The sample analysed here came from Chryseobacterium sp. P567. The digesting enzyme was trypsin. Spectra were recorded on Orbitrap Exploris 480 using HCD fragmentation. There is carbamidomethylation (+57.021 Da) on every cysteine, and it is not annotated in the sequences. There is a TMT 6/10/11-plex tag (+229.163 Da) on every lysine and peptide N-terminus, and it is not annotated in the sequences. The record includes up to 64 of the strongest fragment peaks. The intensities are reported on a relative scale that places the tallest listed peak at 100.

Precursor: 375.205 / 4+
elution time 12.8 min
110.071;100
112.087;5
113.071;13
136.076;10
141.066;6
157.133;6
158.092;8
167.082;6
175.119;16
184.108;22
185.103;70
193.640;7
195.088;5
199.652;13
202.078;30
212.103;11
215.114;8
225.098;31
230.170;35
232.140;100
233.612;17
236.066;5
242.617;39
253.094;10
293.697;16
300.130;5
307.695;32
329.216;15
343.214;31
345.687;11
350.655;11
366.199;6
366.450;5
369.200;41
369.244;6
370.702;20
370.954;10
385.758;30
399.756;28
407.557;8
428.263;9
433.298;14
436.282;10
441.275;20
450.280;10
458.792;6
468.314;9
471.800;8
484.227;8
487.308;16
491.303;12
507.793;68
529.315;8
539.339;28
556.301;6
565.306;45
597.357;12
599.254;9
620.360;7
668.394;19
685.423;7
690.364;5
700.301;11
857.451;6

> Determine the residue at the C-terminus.
R, that is, arginine.

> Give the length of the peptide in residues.
A total of 11 residues.

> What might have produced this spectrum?
RVEALTDDHGR (almost certain)

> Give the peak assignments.
110.071 immonium H | 232.140 y2 | 185.103 y3++ | 507.793 b7++ | 565.306 b8++ | 369.200 y3 | 242.617 y4++ | 230.170 cleaved tag | 307.695 b3++ | 225.098 int(DH-CO) | 343.214 b4++ | 399.756 b5++ | 441.275 b6-H2O++ | 370.702 precursor-H2O++++ | 668.394 b4-NH3 | 233.612 y4-H2O++ | 175.119 y1 | 597.357 b3-NH3 | 700.301 y6 | 350.655 y6++ | 370.954 precursor-H2O++++ isotope | 450.280 b6++ | 253.094 int(DH) | 599.254 y5 | 468.314 b2-NH3 | 158.092 y1-NH3 | 215.114 y2-NH3 | 484.227 y4 | 685.423 b4 | 193.640 b1++ | 556.301 b8-H2O++ | 300.130 y5++ | 112.087 immonium R-NH3 | 195.088 int(HG)

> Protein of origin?
Carboxypeptidase regulatory-like domain-containing protein (EU348_18815, A0A411DU73, Chryseobacterium indologenes), residues 144 to 154.

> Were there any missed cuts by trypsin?
Missed cleavage count: 1; located after R1.

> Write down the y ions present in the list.
y1, y2, y3, y4, y5 and y6.

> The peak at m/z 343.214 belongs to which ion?
That peak, m/z 343.214, is b4++: the first 4 residues (RVEA), charge 2+.